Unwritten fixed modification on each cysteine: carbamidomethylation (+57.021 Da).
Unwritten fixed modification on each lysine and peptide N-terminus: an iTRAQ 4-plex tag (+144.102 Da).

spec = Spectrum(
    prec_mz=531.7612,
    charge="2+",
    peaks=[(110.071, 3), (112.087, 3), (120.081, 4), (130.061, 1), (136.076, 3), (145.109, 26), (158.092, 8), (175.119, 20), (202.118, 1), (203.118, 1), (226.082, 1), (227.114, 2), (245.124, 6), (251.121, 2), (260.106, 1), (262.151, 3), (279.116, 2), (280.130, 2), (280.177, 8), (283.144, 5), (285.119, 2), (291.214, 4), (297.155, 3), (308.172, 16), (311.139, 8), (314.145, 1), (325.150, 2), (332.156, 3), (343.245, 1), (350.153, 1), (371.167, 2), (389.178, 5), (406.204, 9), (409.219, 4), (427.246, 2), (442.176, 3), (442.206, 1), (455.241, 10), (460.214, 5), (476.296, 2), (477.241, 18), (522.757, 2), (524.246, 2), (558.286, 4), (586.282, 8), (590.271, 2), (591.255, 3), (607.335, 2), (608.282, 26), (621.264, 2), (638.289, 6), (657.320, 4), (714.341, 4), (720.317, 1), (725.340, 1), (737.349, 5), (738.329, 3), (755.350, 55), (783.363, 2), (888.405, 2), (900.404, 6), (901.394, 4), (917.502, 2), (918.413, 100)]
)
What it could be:
1) YFMAGSSR, high
Mods: only the fixed ones
Elemental formula: C44[13C]3H71N12[15N]O13S
Calculated monoisotopic mass: 1061.5086 Da
Precursor error: -0.7 ppm
Share of listed intensity explained: 60%
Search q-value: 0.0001
Protein: Endoplasmin (Hsp90b1, P08113)
Species: Mus musculus
Specificity: one end was not made by the enzyme
Stretches of unproven order: none
Fragment ions:
mz,ion
755.350,y7
145.109,tag ion
608.282,y6
175.119,y1
477.241,y5
308.172,b1
455.241,b2
406.204,y4
586.282,b3
158.092,y1-NH3
280.177,a1
245.124,y2-NH3
460.214,y5-NH3
389.178,y4-NH3
657.320,b4
558.286,a3
120.081,F immonium
714.341,b5
591.255,y6-NH3
332.156,y3-NH3
262.151,y2
136.076,Y immonium
112.087,R-NH3 immonium
738.329,y7-NH3
279.116,int(FM)
251.121,int(FM-CO)
783.363,b6-H2O
590.271,y6-H2O
427.246,a2
522.757,precursor-H2O++
888.405,b7
260.106,int(MAG)
350.153,int(FMA)

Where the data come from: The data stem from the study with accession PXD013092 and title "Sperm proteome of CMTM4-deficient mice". Organism(s): Mus musculus. The protease used was trypsin. The instrument used was Q Exactive.